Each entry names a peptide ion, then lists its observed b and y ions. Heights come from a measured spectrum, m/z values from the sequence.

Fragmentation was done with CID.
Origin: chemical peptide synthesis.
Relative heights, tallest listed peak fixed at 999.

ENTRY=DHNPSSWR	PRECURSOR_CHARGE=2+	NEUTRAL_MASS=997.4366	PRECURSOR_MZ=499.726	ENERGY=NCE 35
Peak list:
- 175.1190 | 40 y1
- 253.0931 | 559 b2
- 361.1983 | 20 y2
- 367.1360 | 270 b3
- 373.6826 | 10 y6++
- 412.6697 | 70 b7++
- 442.2121 | 240 y7++
- 448.2303 | 60 y3
- 464.1888 | 60 b4
- 535.2623 | 40 y4
- 551.2208 | 20 b5
- 632.3151 | 999 y5
- 638.2529 | 10 b6
- 746.3580 | 589 y6
- 824.3322 | 10 b7

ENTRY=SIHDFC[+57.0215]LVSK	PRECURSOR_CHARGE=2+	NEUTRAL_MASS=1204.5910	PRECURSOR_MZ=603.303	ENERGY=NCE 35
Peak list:
- 234.1448 | 40 y2
- 333.2133 | 20 y3
- 338.1823 | 50 b3
- 446.2973 | 10 y4
- 453.2092 | 30 b4
- 503.2448 | 999 y8++
- 559.7868 | 30 y9++
- 753.3964 | 110 y6
- 760.3083 | 10 b6
- 868.4233 | 260 y7
- 873.3923 | 30 b7
- 972.4608 | 70 b8
- 1005.4822 | 90 y8
- 1059.4928 | 20 b9

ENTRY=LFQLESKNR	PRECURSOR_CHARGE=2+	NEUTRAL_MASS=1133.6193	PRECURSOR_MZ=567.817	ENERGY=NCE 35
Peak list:
- 175.1190 | 36 y1
- 252.6481 | 24 y4++
- 261.1598 | 178 b2
- 289.1619 | 190 y2
- 373.7114 | 24 y6++
- 389.2183 | 380 b3
- 417.2568 | 178 y3
- 423.7396 | 178 b7++
- 437.7407 | 559 y7++
- 480.7611 | 71 b8++
- 502.3024 | 131 b4
- 504.2889 | 630 y4
- 511.2749 | 738 y8++
- 631.3450 | 83 b5
- 633.3315 | 856 y5
- 718.3770 | 48 b6
- 746.4155 | 999 y6
- 846.4720 | 155 b7
- 874.4741 | 690 y7
- 960.5149 | 59 b8
- 1021.5425 | 24 y8

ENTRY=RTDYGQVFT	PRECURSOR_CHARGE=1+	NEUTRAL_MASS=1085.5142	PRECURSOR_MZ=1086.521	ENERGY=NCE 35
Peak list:
- 373.1830 | 879 b3
- 536.2463 | 150 b4
- 551.2824 | 10 y5
- 593.2678 | 140 b5
- 714.3457 | 10 y6
- 721.3264 | 240 b6
- 820.3948 | 310 b7
- 967.4632 | 999 b8

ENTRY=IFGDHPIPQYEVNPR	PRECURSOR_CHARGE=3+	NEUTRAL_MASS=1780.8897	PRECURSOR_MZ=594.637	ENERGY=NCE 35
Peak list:
- 261.1598 | 80 b2
- 272.1717 | 30 y2
- 318.1812 | 10 b3
- 386.2146 | 70 y3
- 389.1981 | 70 y6++
- 390.7056 | 30 b7++
- 433.2082 | 10 b4
- 439.2320 | 20 b8++
- 485.2831 | 160 y4
- 501.7538 | 440 y8++
- 503.2613 | 280 b9++
- 558.2958 | 20 y9++
- 570.2671 | 60 b5
- 584.7929 | 130 b10++
- 606.8222 | 20 y10++
- 614.3256 | 150 y5
- 649.3142 | 130 b11++
- 667.3198 | 30 b6
- 675.3517 | 20 y11++
- 698.8484 | 50 b12++
- 755.8699 | 40 b13++
- 761.3759 | 999 y13++
- 777.3890 | 230 y6
- 780.4039 | 300 b7
- 804.3963 | 10 b14++
- 834.9101 | 180 y14++
- 905.4476 | 10 y7
- 1002.5003 | 30 y8
- 1005.5153 | 50 b9
- 1168.5786 | 10 b10

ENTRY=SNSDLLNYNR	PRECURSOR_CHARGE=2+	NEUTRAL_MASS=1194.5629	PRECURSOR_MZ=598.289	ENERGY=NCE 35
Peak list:
- 175.1190 | 20 y1
- 202.0822 | 80 b2
- 289.1143 | 170 b3
- 404.1412 | 110 b4
- 452.2252 | 290 y3
- 454.2352 | 40 y7++
- 497.7513 | 80 y8++
- 517.2253 | 90 b5
- 554.7727 | 30 y9++
- 566.2681 | 999 y4
- 630.3093 | 120 b6
- 679.3522 | 649 y5
- 744.3522 | 60 b7
- 792.4363 | 250 y6
- 907.4156 | 290 b8
- 994.4952 | 260 y8
- 1021.4585 | 20 b9

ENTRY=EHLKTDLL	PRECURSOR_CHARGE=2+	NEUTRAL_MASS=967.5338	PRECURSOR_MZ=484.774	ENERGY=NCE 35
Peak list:
- 245.1860 | 400 y2
- 267.1088 | 300 b2
- 380.1928 | 300 b3
- 419.2269 | 699 b7++
- 420.2529 | 599 y7++
- 461.2606 | 300 y4
- 589.3555 | 799 y5
- 702.4396 | 999 y6
- 724.3624 | 599 b6
- 837.4465 | 300 b7

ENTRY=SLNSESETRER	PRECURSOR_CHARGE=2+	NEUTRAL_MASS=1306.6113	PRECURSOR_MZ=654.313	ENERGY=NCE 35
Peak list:
- 201.1234 | 64 b2
- 304.1616 | 193 y2
- 315.1663 | 64 b3
- 389.1961 | 677 y6++
- 402.1983 | 48 b4
- 453.7174 | 97 y7++
- 460.2627 | 48 y3
- 497.2334 | 258 y8++
- 502.7358 | 32 b9++
- 531.2409 | 81 b5
- 554.2549 | 467 y9++
- 561.3104 | 774 y4
- 610.7969 | 161 y10++
- 618.2729 | 48 b6
- 690.3529 | 64 y5
- 747.3156 | 48 b7
- 777.3849 | 419 y6
- 906.4276 | 48 y7
- 993.4596 | 97 y8
- 1004.4644 | 210 b9
- 1107.5026 | 48 y9
- 1133.5070 | 999 b10

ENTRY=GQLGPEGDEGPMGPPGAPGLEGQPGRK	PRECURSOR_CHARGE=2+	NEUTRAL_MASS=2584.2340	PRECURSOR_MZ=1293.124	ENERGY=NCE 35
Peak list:
- 457.2881 | 140 y4
- 582.2882 | 30 b6
- 585.3467 | 20 y5
- 639.3097 | 20 b7
- 642.3682 | 220 y6
- 680.8702 | 30 y14++
- 709.3810 | 20 y15++
- 754.3366 | 80 b8
- 771.4108 | 60 y7
- 823.4276 | 20 y17++
- 883.3792 | 30 b9
- 884.4948 | 30 y8
- 916.4596 | 150 y19++
- 940.4007 | 20 b10
- 941.5163 | 50 y9
- 973.9731 | 20 y20++
- 1002.4838 | 140 y21++
- 1038.5691 | 999 y10
- 1109.6062 | 110 y11
- 1115.5315 | 120 y23++
- 1144.0422 | 350 y24++
- 1166.6277 | 120 y12
- 1168.4939 | 70 b12
- 1200.5842 | 330 y25++
- 1220.0715 | 90 b26++
- 1225.5154 | 100 b13
- 1263.6804 | 220 y13
- 1264.6135 | 110 y26++
- 1322.5681 | 10 b14
- 1360.7332 | 659 y14
- 1417.7546 | 490 y15
- 1419.6208 | 20 b15
- 1476.6423 | 30 b16
- 1547.6794 | 230 b17
- 1548.7952 | 170 y16
- 1644.7323 | 10 b18
- 1645.8479 | 230 y17
- 1701.7537 | 10 b19
- 1702.8694 | 410 y18
- 1814.8378 | 90 b20
- 1831.9120 | 440 y19
- 1943.8804 | 100 b21
- 1946.9388 | 30 y20